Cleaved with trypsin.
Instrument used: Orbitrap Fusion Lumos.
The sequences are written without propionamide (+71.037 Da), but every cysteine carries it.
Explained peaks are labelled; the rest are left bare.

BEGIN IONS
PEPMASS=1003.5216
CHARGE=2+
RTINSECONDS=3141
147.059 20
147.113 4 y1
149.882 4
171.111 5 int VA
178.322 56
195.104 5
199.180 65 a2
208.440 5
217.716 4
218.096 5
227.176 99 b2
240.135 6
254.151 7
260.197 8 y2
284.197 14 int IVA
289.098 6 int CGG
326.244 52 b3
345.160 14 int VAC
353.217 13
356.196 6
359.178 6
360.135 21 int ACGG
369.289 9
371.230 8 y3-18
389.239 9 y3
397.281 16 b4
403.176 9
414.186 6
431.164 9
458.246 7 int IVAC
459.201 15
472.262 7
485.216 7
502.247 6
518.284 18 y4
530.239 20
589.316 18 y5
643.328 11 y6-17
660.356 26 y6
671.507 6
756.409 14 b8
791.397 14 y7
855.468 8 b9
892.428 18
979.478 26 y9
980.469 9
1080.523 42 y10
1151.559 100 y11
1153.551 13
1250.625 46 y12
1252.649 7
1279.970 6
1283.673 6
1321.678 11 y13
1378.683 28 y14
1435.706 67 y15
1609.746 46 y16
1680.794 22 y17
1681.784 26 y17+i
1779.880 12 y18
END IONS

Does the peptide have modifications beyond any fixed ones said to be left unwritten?
None to report.

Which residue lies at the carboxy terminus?
It is lysine (K).

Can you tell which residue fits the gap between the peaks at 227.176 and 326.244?
The gap is 99.068, which matches valine (V), residue mass 99.068.

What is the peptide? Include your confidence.
IIVACGGAVATSTMAAEEIK - confident

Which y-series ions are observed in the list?
y1, y2, y3, y4, y5, y6, y7, y9, y10, y11, y12, y13, y14, y15, y16, y17 and y18.

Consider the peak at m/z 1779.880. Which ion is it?
m/z 1779.880: y18, the last 18 residues (VACGGAVATSTMAAEEIK), charge 1+.

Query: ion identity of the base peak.
Peak m/z 1151.559 -> y11: the last 11 residues (ATSTMAAEEIK), charge 1+.